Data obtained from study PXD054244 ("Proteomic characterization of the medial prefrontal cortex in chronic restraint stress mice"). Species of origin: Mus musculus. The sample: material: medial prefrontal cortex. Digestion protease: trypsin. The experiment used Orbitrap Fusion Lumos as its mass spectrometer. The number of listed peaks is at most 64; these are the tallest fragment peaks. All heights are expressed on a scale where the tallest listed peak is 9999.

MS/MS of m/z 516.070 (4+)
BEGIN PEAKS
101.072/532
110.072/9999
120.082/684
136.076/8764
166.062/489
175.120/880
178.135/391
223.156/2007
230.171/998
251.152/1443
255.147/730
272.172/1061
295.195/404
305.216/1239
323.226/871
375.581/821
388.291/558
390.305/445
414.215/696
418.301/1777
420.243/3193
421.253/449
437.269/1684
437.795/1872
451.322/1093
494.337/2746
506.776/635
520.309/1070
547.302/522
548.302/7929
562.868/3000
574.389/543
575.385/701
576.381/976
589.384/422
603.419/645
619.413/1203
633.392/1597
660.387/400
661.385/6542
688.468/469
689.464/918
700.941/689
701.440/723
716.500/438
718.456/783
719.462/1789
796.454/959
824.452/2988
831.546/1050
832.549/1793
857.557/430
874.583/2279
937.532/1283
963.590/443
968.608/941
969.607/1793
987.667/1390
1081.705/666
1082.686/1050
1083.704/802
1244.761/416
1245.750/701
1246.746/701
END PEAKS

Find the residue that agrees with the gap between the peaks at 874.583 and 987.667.
Here the gap is 113.084, a match for leucine or isoleucine (L/I) with its residue mass of 113.084.

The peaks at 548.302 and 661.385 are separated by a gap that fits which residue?
That is a gap of 113.083, so it matches leucine or isoleucine (L/I) (residue mass 113.084).

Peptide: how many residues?
Residue count: 12.

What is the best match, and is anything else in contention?
[+304.2071]-DQLYLHIGLK[+304.2071]PR (prob. 99%)

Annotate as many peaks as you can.
101.072 → immonium Q
110.072 → immonium H
136.076 → immonium Y
175.120 → y1
223.156 → internal-LH-CO
251.152 → internal-LH
255.147 → y2-NH3
272.172 → y2
305.216 → tag ion
375.581 → y7(3+)
414.215 → internal-YLH
420.243 → b1
437.795 → y5(2+)
494.337 → y6(2+)
520.309 → a2
548.302 → b2
562.868 → y7(2+)
603.419 → internal-GLK[+304.2071]
619.413 → y8(2+)
633.392 → a3
661.385 → b3
700.941 → y9(2+)
701.440 → y9(2+) isotope
716.500 → internal-IGLK[+304.2071]
796.454 → a4
824.452 → b4
857.557 → y5-NH3
874.583 → y5
937.532 → b5
987.667 → y6

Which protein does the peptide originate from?
Neuroligin-1 (Nlgn1, Q99K10), residues 602 to 613 (other genes whose proteins hold it: 2).

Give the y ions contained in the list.
y1, y2, y5, y6, y7, y8 and y9.

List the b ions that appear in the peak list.
b1, b2, b3, b4 and b5.